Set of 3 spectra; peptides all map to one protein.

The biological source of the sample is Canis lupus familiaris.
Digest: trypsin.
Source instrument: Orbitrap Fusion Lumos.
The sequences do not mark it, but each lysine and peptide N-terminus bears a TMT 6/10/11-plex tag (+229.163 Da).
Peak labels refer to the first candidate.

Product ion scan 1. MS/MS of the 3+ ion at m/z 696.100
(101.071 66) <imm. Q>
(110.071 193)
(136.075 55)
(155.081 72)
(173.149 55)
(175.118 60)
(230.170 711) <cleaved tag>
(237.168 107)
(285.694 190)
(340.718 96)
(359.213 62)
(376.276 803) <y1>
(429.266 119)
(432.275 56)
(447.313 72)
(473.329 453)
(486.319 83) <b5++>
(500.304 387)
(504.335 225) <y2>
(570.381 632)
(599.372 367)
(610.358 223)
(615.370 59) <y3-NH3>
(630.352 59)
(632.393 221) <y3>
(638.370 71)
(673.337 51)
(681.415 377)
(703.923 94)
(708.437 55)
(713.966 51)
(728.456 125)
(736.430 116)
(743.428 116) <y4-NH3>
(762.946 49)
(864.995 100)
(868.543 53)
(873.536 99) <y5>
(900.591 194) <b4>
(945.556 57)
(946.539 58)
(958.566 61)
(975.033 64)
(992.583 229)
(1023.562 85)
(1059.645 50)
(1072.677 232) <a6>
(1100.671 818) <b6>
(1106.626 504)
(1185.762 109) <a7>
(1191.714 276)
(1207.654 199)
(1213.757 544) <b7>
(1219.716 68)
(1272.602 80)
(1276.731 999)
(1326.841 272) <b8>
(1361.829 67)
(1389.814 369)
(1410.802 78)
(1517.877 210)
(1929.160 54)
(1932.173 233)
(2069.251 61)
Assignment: LKAEAELLQQQK (99%)

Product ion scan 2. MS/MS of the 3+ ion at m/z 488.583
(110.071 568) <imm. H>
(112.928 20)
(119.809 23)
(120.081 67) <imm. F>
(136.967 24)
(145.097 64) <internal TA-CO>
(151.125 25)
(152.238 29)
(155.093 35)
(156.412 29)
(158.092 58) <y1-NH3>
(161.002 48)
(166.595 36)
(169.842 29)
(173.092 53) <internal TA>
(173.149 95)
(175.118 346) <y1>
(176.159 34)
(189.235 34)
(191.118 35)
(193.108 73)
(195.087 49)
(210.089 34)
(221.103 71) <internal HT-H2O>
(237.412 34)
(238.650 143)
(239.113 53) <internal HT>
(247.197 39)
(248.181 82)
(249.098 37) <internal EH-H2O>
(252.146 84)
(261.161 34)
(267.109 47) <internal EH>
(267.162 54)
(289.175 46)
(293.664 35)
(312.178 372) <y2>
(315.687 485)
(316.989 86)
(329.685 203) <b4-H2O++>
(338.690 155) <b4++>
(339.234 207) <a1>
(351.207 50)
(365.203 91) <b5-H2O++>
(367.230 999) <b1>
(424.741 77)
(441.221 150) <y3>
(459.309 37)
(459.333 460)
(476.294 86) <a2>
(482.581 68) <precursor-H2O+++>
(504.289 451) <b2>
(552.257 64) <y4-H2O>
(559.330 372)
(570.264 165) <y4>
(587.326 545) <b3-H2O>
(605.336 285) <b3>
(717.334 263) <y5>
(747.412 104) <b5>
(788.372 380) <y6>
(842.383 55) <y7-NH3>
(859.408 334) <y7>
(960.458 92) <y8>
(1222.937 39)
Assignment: HHTAAFEEHR (99%)

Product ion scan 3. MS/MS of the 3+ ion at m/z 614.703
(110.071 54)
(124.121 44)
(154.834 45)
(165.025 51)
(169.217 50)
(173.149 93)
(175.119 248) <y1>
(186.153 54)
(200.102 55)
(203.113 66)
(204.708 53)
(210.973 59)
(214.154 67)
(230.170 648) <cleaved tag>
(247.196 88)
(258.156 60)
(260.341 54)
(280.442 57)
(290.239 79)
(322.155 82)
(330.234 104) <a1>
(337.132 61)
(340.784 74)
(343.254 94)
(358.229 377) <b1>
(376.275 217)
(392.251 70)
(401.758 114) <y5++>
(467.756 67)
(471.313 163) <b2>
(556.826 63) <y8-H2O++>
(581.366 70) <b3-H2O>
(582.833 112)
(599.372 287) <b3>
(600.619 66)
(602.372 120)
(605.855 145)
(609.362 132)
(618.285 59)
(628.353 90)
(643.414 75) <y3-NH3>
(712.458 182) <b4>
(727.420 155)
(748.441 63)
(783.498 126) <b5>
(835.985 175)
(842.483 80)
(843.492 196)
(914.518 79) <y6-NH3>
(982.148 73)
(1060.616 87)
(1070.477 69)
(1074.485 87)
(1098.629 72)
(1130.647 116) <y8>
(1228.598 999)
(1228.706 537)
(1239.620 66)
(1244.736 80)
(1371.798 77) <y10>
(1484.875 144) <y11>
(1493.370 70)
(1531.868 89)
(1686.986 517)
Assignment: QLQLAQEAAQKR (99%)

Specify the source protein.
Plectin (PLEC, A0A8I3N0L9).